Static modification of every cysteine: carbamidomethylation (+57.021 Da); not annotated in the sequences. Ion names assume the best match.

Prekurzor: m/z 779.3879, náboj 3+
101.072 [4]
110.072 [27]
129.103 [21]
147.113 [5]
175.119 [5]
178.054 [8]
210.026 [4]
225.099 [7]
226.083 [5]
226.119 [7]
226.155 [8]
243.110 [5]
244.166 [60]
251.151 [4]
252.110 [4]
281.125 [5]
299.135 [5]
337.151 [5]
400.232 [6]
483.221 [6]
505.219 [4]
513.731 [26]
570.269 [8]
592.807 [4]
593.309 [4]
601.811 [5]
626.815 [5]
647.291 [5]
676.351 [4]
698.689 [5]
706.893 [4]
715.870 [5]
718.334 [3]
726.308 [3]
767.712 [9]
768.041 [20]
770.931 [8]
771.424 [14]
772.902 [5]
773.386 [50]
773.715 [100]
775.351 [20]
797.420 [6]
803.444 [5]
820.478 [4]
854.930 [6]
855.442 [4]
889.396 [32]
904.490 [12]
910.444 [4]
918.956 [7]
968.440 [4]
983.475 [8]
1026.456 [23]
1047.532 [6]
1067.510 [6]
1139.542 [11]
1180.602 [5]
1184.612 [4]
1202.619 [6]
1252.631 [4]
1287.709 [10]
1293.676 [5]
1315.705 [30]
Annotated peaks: y1+ +R at 175.119, y4+ +PGA at 400.232, y6+ +CS at 647.291, y7+ +A at 718.334, y8+ +G at 775.351, y9+ +N at 889.396, y10+ +H at 1026.456, y10++ at 513.731, y11+ +L at 1139.542, y11++ at 570.269, y12+ +I at 1252.631, y12++ at 626.815, y13++ +V at 676.351, y15++ +LE at 797.420, y16++ +D at 854.930, y17++ +Q at 918.956, y18++ +E at 983.475, y19++ +K at 1047.532, y19+++ at 698.689, b2+ +QN at 243.110, y10-NH3++ at 505.219, y17-NH3++ at 910.444, b2-H2O+ at 225.099, b2-NH3+ at 226.083, b4-NH3+ at 483.221, b6-NH3+ at 726.308, b8-NH3+ at 968.440, b9-NH3+ at 1067.510, b10-NH3+ at 1180.602, b11-NH3+ at 1293.676, b12-NH3++ at 715.870, b13-NH3++ at 772.902, a1+ at 101.072, precursor-H2O+++ at 773.386, precursor-NH3+++ at 773.715, PGA internal at 226.119, LH internal at 251.151, HN internal at 252.110, imm H at 110.072
Top candidate: QNKEQDLEVILHNGACSPGAR (very high, 99%)
Modifications: only the fixed ones
Elemental formula: C96H158N32O34S
Calculated monoisotopic mass: 2335.1339 Da
Share of listed intensity explained: 63%
Protein match: von Willebrand factor (VWF, P04275)
Species: Homo sapiens
Residues the ladder does not order: Q1-N2, L7-E8, C16-S17, P18-A20

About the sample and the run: The sample was sourced from Homo sapiens. Experimental condition: strain: HUVEC; material: endothelial cell lysate immunoprecipitate; treatment: VEGF; time: 60 min; method: nanoLC-MS/MS Q Exactive, label-free DDA. Fragmentation technique: HCD.